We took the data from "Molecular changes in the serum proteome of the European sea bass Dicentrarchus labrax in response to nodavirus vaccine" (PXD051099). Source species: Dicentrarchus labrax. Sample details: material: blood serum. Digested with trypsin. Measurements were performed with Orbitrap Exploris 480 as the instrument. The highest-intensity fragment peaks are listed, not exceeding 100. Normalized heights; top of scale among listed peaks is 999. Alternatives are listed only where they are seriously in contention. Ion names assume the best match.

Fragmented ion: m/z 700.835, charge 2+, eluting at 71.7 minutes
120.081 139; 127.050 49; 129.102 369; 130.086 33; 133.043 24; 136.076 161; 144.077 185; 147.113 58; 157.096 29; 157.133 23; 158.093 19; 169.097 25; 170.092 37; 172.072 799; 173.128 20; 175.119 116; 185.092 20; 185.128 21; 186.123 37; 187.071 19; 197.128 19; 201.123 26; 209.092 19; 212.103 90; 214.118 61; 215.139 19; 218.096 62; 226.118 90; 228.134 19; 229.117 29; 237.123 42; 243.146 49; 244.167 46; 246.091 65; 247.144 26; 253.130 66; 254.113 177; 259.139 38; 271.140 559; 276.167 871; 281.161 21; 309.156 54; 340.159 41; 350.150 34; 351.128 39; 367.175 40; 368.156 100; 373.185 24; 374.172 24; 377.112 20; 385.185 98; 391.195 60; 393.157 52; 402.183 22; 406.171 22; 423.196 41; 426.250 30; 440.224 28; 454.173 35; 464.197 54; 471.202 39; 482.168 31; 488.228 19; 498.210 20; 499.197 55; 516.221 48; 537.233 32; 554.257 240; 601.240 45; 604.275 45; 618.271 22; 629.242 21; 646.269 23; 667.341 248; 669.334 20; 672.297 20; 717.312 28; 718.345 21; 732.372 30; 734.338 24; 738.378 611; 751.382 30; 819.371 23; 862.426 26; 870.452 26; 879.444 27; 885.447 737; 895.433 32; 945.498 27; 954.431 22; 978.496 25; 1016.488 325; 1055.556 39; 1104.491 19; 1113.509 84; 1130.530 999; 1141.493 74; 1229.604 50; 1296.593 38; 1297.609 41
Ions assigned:
y1 +R 175.119
y2 +T 276.167
y3 +D 391.195
y4 +Y 554.257
y5 +I 667.341
y6 +A 738.378
y7 +F 885.447
y8 +M 1016.488
y9 +N 1130.530
y10 +V 1229.604
b2 +NG 172.072
b3 +V 271.140
b4 +N 385.185
b5 +M 516.221
y1-NH3 158.093
y2-NH3 259.139
y3-H2O 373.185
y4-NH3 537.233
y9-NH3 1113.509
b3-H2O 253.130
b3-NH3 254.113
b4-H2O 367.175
b4-NH3 368.156
b5-H2O 498.210
b5-NH3 499.197
b6-NH3 646.269
a2 144.077
a3 243.146
a5 488.228
int(GV-CO) 129.102
int(GV) 157.096
int(AI-CO) 157.133
int(AI) 185.128
int(VN-CO) 186.123
int(VN) 214.118
int(NM-CO) 218.096
int(NM) 246.091
int(NMF) 393.157
int(GVNM) 402.183
int(NMFA) 464.197
F immonium 120.081
Y immonium 136.076
Best match: NGVNMFAIYDTR (99%)
Elemental formula: C61H93N17O19S; Intensity explained: 80%; Cleavages seen: 10 of 11; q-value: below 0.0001; From protein: C1q domain-containing protein (LOC127368400, A0A8P4KRU9); Precursor neutral mass: 1399.655 Da